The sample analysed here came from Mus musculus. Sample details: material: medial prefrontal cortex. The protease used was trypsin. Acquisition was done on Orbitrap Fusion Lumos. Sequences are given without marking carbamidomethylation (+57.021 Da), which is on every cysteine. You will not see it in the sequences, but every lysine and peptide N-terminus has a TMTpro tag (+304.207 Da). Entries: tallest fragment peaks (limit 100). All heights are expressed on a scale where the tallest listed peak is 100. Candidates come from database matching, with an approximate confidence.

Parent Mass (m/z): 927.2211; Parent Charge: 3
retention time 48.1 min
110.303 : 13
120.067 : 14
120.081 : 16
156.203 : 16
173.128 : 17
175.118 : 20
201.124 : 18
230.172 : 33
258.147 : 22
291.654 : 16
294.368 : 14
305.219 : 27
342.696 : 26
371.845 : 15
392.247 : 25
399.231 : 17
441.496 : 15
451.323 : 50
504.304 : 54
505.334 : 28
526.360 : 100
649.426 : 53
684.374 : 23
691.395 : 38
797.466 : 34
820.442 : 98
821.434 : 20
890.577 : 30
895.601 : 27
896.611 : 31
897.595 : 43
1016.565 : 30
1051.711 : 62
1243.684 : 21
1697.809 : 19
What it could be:
- SLGEEPVGGLGSLLDPAKK - highly likely, 90%
Modifications: only the fixed ones; Chemical formula: C106[13C]21H214N24[15N]6O37; Calculated mass: 2778.6313 Da; From protein: SH3 and multiple ankyrin repeat domains protein 3 (Shank3, Q4ACU6); Species: Mus musculus; Residues the ladder does not order: G3-E4, P6-V7, G8-L10, G11-D15, P16-K18
Labelled peaks: internal SL-CO 173.128, internal SL 201.124, internal LGS 258.147, b1 392.247, y1 451.323, b2 505.334, y4++ 526.360, b4 691.395, b5 820.442, b7 1016.565, y4 1051.711, b10 1243.684